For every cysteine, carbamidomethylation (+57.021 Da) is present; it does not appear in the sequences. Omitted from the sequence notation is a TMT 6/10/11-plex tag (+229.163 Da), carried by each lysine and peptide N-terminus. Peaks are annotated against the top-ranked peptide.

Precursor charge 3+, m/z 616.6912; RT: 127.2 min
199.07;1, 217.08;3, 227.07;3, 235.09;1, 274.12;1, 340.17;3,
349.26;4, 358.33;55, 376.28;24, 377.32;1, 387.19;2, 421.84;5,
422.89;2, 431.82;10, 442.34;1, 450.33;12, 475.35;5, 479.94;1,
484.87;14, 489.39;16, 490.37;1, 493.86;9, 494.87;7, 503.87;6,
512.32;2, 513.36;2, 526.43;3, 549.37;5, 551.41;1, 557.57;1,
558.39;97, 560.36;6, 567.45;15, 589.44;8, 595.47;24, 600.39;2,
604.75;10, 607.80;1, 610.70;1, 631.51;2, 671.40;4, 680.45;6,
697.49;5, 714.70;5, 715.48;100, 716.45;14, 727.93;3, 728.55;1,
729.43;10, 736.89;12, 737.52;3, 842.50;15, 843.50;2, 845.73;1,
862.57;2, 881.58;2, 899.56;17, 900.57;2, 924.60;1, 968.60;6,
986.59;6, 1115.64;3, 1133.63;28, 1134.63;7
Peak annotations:
y1+ +K	376.28
y2+ +L	489.39
y4+ +PE	715.48
y5+ +M[Oxidation]	862.57
y5++	431.82
y6++ +S	475.35
y7++ +G	503.87
y8++ +L	560.36
b2+ +VI	442.34
b5+ +ASE	729.43
b6+ +L	842.50
b6++	421.84
b7+ +G	899.56
b7++	450.33
b8+ +S	986.59
b8++	493.86
b9+ +M[Oxidation]	1133.63
b9++	567.45
b11++ +PE	680.45
b12++ +L	736.89
y4-H2O+	697.49
b7-H2O+	881.58
b8-H2O+	968.60
b8-H2O++	484.87
b9-H2O+	1115.64
b9-H2O++	558.39
b11-H2O++	671.40
b12-H2O++	727.93
y4++ or y1-H2O+	358.33
y1+ isotope	377.32
y2+ isotope	490.37
y4+ isotope	716.45
b6+ isotope	843.50
b7+ isotope	900.57
b9+ isotope	1134.63
Proposed peptides:
1. VIASELGSM[Oxidation]PELK | very strong
Molecular formula: C76[13C]8H144N16[15N]2O25S
Calculated monoisotopic mass: 1847.0480 Da
Bonds covered: 8 of 12
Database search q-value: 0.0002
Protein: Leucine--tRNA ligase, cytoplasmic (LARS1, Q9P2J5)
Taxon: Homo sapiens
Measured neutral mass: 1847.052 Da

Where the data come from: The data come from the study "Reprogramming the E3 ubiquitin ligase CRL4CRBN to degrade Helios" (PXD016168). The sample under study is from Homo sapiens. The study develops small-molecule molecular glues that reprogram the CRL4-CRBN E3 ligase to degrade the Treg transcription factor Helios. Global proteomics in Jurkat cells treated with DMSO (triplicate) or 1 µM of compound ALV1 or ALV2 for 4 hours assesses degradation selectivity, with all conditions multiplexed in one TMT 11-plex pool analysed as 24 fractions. The sample: run type: fraction series; strain: Jurkat; material: cells; health: T-cell acute lymphoblastic leukemia cell line; time: 4 hours; tmt channels: vehicle (DMSO) x3, ALV1 1 µM, ALV2 1 µM; fraction: 7. For digestion, trypsin was used. Instrument: Orbitrap Fusion Lumos, CID. Fragments were measured at unit resolution, so match them within 0.5 m/z.